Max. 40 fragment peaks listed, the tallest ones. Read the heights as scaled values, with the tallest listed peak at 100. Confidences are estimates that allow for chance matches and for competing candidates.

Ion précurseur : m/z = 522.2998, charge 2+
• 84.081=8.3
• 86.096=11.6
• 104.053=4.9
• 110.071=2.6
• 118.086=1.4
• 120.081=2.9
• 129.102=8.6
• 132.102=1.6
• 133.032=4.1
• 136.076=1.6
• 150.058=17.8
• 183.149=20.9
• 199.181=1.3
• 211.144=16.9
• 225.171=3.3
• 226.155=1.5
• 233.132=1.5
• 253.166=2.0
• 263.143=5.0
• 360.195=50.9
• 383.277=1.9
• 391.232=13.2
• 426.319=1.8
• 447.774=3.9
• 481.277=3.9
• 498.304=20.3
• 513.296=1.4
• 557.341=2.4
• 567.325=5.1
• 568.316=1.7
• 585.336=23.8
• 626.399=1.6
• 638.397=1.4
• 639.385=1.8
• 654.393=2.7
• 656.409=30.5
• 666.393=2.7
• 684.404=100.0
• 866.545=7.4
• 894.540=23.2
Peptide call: RLIDSVPLM [very high]
Chemical formula: C46H82N12O13S
Calculated mass: 1042.5845 Da
Error: +0.5 ppm
Matched intensity: 88%
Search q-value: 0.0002
Order taken from the database: R1-I3
Ions assigned: 86.096 is Imm-L/I | 104.053 is Imm-M | 150.058 is y1+ | 183.149 is int(PL-CO) | 211.144 is int(PL) | 253.166 is b2-NH3+ | 263.143 is y2+ | 360.195 is y3+ | 383.277 is b3+ | 391.232 is b7++ | 447.774 is b8++ | 481.277 is b4-NH3+ | 498.304 is b4+ | 513.296 is precursor-H2O++ | 557.341 is a5+ | 567.325 is b5-H2O+ | 585.336 is b5+ | 656.409 is a6+ | 666.393 is b6-H2O+ | 684.404 is b6+ | 866.545 is a8+ | 894.540 is b8+

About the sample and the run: Species of origin: Homo sapiens. Conditions of this sample: run type: fraction series; strain: SK-N-MC expressing HLA-A*02:01; material: cells; health: Ewing sarcoma; treatment: interferon gamma; dose: 100 IU/mL; time: 24 h; extract: HLA class I peptides (bb7.2 immunoprecipitation); fraction: 6. The samples were not digested with a protease. Fragmentation: HCD; instrument: Orbitrap Fusion.